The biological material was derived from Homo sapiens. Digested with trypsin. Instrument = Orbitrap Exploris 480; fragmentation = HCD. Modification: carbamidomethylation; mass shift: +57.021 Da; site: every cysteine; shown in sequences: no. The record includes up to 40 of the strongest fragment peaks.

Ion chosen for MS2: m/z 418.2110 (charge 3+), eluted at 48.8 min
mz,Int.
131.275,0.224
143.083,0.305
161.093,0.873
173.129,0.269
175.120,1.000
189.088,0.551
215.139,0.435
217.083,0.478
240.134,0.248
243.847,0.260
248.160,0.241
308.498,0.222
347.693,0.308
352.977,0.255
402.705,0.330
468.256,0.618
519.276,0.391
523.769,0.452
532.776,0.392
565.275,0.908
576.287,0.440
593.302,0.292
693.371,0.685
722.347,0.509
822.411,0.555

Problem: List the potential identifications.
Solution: TSIEEKM(+15.99)TAAR
Est. probability: 0.99

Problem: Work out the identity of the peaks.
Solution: {"143.08": "internal AA", "161.09": "a2+", "175.12": "y1+", "189.09": "b2+", "402.71": "y7-H2O++", "523.77": "y9-H2O++", "532.78": "y9++", "565.28": "y5+", "576.29": "y10++", "693.37": "y6+", "822.41": "y7+"}